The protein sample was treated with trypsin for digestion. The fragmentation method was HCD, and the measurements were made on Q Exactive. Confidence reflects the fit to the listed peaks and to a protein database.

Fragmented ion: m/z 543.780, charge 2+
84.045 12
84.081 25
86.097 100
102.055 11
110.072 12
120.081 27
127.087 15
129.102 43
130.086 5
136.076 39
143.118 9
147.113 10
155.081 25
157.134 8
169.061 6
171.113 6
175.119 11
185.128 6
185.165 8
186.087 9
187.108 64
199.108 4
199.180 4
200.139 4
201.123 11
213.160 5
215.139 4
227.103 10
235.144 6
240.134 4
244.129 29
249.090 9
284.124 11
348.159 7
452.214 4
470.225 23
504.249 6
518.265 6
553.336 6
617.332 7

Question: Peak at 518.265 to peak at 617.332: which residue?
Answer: gap=99.067; residue=valine (V); residue mass=99.068

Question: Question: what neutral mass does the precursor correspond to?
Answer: First m/z − 1.00728, then × 2: 1085.545 Da.

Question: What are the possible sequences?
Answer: IGVTM[Oxidation]VPEGPA [99%]

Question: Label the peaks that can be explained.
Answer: Imm-E-H2O (84.045), Imm-L/I (86.097), Imm-E (102.055), internal GP-CO (127.087), a2 (143.118), internal GP (155.081), b2 (171.113), y2 (187.108), internal PE-CO (199.108), internal VT (201.123), internal PE (227.103), y3 (244.129), internal TM[Oxidation] (249.090), internal PEG (284.124), internal VTM[Oxidation] (348.159), y5-H2O (452.214), y5 (470.225), b5 (518.265), b6-CH4SO (553.336), b6 (617.332)

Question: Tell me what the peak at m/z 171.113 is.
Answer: m/z 171.113 is due to b2, that is, the first 2 residues (IG), charge 1+.

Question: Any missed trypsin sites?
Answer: Zero missed sites.

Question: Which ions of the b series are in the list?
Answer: b2, b5 and b6.

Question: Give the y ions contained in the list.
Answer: y2, y3 and y5.